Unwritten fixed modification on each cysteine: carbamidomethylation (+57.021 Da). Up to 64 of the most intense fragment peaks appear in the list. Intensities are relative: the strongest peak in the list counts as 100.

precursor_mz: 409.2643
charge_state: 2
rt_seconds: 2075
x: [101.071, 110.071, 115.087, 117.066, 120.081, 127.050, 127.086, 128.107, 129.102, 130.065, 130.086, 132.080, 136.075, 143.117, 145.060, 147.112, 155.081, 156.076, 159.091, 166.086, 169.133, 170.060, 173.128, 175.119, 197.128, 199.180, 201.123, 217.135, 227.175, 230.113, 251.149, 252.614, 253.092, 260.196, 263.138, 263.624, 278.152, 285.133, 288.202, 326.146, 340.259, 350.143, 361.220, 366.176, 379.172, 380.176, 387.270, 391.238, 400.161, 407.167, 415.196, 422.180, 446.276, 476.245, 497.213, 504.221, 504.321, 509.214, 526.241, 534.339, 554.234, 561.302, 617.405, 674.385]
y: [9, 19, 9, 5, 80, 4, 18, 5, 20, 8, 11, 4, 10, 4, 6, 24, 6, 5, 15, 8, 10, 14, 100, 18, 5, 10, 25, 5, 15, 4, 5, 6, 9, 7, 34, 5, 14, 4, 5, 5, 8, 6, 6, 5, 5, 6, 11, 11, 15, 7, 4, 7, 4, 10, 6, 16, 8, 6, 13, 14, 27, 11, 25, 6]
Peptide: TVILLMK
Confidence in the match: 0.45
Could also be: TVLLLMK [0.45]; LLSLMLK [0.05]
Marked peaks (best match): 129.102 y1-H2O, 130.086 y1-NH3, 147.112 y1, 173.128 a2, 201.123 b2, 278.152 y2, 340.259 ILL internal, 391.238 y3, 504.321 y4, 617.405 y5

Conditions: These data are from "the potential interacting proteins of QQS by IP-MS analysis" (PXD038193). The sample under study is from Arabidopsis thaliana. Experimental condition: material: anthers; time: flower stage 12-15; genotype: QQS overexpression (35S:QQS-Flag); extract: anti-FLAG immunoprecipitation. Enzymatic digestion was performed using trypsin. MS instrument: LTQ | fragmentation: HCD.